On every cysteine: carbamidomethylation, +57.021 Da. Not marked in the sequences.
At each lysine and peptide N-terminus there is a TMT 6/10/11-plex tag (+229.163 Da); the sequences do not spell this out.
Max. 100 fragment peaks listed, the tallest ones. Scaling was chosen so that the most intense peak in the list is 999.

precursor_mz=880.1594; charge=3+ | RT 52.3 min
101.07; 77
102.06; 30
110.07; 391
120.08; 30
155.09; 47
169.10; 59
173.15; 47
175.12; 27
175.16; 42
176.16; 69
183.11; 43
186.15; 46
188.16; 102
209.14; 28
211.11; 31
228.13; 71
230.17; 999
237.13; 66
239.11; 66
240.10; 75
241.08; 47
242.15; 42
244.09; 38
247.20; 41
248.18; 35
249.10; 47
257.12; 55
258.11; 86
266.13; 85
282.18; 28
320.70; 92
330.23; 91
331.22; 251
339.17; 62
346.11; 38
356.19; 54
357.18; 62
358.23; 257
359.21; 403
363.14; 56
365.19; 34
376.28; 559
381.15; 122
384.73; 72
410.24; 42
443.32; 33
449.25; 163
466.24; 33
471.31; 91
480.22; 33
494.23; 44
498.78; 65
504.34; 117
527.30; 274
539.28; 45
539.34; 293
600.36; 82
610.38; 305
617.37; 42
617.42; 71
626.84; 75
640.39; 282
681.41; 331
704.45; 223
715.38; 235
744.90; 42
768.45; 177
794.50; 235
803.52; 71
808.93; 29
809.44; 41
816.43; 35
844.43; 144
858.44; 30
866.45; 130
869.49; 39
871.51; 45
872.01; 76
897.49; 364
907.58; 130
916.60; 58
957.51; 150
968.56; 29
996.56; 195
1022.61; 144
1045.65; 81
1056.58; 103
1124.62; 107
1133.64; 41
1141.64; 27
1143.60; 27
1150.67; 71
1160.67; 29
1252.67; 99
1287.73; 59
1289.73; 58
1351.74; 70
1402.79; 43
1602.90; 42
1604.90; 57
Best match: EPALQEVQQVHQDILAAYK 99%
PTMs: only the fixed ones; Elemental formula: C113[13C]8H194N28[15N]2O35; Backbone bonds with an ion: 17 of 18; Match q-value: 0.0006; Species: Mus musculus; Neutral mass: 2637.456 Da; Stretches of unproven order: P2-A3
Ions assigned: {"y1": 376.28, "y2": 539.34, "y3": 610.38, "y4": 681.41, "y5": 794.50, "y6": 907.58, "y7": 1022.61, "y8": 1150.67, "y9": 1287.73, "y16++": 1056.58, "b1": 359.21, "b3": 527.30, "b4": 640.39, "b5": 768.45, "b6": 897.49, "b7": 996.56, "b8": 1124.62, "b9": 1252.67, "b10": 1351.74, "b11++": 744.90, "b12++": 808.93, "b13++": 866.45, "y8-NH3": 1133.64, "a1": 331.22, "a6": 869.49, "a7": 968.56, "internal PA": 169.10, "internal VH-CO": 209.14, "internal VQ": 228.13, "internal VH": 237.13, "internal QE-H2O": 240.10, "internal LQ": 242.15, "internal QD": 244.09, "internal QQ": 257.12, "internal QE": 258.11, "internal HQ": 266.13, "internal PAL": 282.18, "internal QEV-H2O": 339.17, "internal VQQ": 356.19, "internal QEV": 357.18, "internal QVH": 365.19, "internal HQD": 381.15, "internal PALQ": 410.24, "internal VHQD": 480.22, "internal HQDI": 494.23, "internal PALQE": 539.28, "Imm-Q": 101.07, "Imm-E": 102.06, "Imm-H": 110.07, "tag ion": 230.17, "b12++ iso1": 809.44}

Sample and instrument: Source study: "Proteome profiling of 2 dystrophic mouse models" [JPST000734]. The biological material was derived from Mus musculus. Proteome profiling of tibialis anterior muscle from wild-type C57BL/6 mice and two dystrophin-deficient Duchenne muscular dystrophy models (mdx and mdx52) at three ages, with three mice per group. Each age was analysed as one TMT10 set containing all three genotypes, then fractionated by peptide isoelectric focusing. Experimental condition: strain: C57BL/6 background; material: tibialis anterior muscle; health: mixed: healthy and Duchenne muscular dystrophy models; time: 16 weeks of age; multiplexed genotypes: wild type, mdx, mdx52 (3 mice each); fraction: IEF fraction 52. Cleavage enzyme: trypsin. Run on Q Exactive, fragmented with HCD.